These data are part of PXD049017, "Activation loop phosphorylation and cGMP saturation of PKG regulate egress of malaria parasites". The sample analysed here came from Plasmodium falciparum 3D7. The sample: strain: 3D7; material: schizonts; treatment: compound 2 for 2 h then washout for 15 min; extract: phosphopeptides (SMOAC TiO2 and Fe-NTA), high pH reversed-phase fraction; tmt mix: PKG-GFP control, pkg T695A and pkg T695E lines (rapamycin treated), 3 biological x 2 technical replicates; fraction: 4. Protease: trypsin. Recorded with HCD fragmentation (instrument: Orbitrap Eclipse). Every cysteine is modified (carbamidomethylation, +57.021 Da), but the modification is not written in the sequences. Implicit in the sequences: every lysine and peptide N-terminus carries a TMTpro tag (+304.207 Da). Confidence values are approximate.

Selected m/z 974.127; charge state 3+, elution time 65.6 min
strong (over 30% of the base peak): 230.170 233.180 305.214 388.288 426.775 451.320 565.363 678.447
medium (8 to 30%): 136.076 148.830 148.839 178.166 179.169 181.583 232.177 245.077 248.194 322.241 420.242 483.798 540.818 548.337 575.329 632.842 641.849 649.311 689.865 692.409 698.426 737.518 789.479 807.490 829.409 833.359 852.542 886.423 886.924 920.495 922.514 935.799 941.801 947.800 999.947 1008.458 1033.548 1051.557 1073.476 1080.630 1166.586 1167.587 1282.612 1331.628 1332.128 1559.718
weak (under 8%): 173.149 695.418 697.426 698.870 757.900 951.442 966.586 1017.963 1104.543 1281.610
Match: KDNNS(ph)DNYDDEDELNK (99%)
Calculated monoisotopic mass: 2919.3593 Da
Taxon: Plasmodium falciparum
Measured neutral mass: 2919.359 Da
Specificity: one end was not made by the enzyme
Peaks accounted for:
Y immonium 136.076
int(DE) 245.077
tag ion 305.214
b2 2+ 426.775
y1 451.320
b3 2+ 483.798
b4 2+ 540.818
y2-NH3 548.337
y2 565.363
b5-H3PO4 2+ 575.329
b6-H3PO4 2+ 632.842
y3 678.447
b7-H3PO4 2+ 689.865
b1 737.518
y4-H2O 789.479
y4 807.490
b2 852.542
b10-H3PO4 2+ 886.423
b10-H3PO4 2+ isotope 886.924
y5 922.514
b3 966.586
b12-H3PO4 2+ 1008.458
y6-H2O 1033.548
y6 1051.557
b4 1080.630
y7 1166.586
y7 isotope 1167.587
y8 1281.610
y8 isotope 1282.612